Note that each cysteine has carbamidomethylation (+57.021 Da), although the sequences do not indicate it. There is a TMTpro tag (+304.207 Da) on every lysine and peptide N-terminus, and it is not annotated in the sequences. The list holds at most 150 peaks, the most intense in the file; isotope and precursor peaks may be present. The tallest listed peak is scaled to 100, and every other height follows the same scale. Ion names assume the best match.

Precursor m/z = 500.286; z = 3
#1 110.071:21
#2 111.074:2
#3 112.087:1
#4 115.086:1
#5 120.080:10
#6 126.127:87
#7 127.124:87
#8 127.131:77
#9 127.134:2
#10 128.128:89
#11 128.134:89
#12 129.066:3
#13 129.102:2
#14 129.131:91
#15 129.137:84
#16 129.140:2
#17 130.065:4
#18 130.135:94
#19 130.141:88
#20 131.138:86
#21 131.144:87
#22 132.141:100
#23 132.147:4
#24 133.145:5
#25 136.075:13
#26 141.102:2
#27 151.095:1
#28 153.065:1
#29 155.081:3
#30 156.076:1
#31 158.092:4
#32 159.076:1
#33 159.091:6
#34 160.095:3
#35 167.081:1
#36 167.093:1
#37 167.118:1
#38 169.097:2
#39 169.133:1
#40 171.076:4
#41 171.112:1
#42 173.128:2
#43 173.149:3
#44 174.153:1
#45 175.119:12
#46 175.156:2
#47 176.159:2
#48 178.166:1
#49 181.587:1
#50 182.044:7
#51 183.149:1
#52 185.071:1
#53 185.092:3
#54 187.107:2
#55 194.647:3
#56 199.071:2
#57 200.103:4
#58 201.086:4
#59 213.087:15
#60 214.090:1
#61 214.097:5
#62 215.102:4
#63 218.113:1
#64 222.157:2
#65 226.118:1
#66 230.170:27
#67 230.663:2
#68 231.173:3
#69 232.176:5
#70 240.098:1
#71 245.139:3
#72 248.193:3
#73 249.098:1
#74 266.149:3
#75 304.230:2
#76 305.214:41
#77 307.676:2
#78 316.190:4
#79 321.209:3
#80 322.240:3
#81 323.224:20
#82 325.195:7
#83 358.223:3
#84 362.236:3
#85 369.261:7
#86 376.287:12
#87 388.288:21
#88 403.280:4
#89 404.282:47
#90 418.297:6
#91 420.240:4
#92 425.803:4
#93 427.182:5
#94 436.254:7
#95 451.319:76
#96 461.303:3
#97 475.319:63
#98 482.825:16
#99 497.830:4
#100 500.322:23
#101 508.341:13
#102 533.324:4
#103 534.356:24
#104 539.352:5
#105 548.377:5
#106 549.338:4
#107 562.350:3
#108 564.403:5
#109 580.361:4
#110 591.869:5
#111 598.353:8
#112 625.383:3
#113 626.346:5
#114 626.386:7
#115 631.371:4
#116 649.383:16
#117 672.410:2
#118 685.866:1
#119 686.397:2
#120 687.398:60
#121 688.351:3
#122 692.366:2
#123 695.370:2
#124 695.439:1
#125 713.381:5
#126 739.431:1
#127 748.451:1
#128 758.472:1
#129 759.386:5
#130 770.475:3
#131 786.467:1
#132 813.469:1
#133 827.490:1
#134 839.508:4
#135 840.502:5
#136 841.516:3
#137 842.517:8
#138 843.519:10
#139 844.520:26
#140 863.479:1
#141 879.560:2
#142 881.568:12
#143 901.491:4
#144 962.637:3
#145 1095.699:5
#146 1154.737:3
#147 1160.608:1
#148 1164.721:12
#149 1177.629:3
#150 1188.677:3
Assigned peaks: 451.319 = y1 +K; 598.353 = y2 +M(+15.99); 713.381 = y3 +D; 404.282 = b1 +V; 475.319 = b2 +A; 687.398 = b4 +PD; 786.467 = b5 +V; 901.491 = b6 +D; 534.356 = y2-CH4SO; 649.383 = y3-CH4SO; 695.370 = y3-H2O; 748.451 = y4-CH4SO; 863.479 = y5-CH4SO; 376.287 = a1; 758.472 = a5; 427.182 = internal PDVD; 305.214 = whole tag; 126.127 = reporter ion; 127.124 = reporter ion; 127.131 = reporter ion; 127.134 = reporter ion; 128.128 = reporter ion; 128.134 = reporter ion; 129.131 = reporter ion; 129.137 = reporter ion; 129.140 = reporter ion; 130.135 = reporter ion; 130.141 = reporter ion; 131.138 = reporter ion; 131.144 = reporter ion; 132.141 = reporter ion; 132.147 = reporter ion; 133.145 = reporter ion
Candidate: VAPDVDM(+15.99)K, near certain, 99%
PTMs: oxidation on M7
Molecular formula: C53[13C]14H113N11[15N]4O20S
Theoretical neutral mass: 1497.8358 Da
Backbone bonds with an ion: 6 of 7
Measured neutral mass: 1497.836 Da
Order not shown by the fragments: P3-D4

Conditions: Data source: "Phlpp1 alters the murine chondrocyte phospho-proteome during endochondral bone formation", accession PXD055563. Organism: Mus musculus. Sample conditions: material: chondrocytes; extract: total protein (unenriched); fraction: 12. Proteins were proteolysed with trypsin. Note that the instrument was Orbitrap Fusion Lumos.